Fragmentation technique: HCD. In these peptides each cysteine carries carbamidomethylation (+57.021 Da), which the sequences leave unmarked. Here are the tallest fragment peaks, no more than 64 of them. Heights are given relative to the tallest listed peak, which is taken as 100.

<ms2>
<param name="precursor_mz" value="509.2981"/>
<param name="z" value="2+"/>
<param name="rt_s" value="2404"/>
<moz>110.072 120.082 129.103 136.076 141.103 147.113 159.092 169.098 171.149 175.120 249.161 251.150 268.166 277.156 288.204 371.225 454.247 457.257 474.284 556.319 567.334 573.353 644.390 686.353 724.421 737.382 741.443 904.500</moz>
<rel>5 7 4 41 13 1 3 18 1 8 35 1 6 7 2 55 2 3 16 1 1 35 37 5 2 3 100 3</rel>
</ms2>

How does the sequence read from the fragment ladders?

Neutral precursor mass: 1016.582 Da, from m/z 509.2981 at charge 2+.

y series, C-terminal residue first, counted from water plus a proton (19.018):
y1 175.120: +156.102 = R
y2 288.204: +113.084 = L/I
y3 474.284: +186.080 = W
y4 573.353: +99.069 = V
y5 644.390: +71.037 = A
y6 741.443: +97.053 = P
y7 904.500: +163.057 = Y
End of the y ladder to MH+: 113.09 = L/I

LYPAVWLR matches; calculated mass 1016.581 Da. The ladders do not distinguish L from I.

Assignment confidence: very high
Assignments: 741.443 is y6; 371.225 is y6++; 136.076 is Imm-Y; 644.390 is y5; 249.161 is a2; 573.353 is y4; 169.098 is PA internal; 474.284 is y3; 141.103 is PA-CO internal; 175.120 is y1; 277.156 is b2; 268.166 is PAV internal; 457.257 is y3-NH3; 904.500 is y7; 159.092 is Imm-W; 724.421 is y6-NH3; 454.247 is PAVW internal; 288.204 is y2; 567.334 is PAVWL internal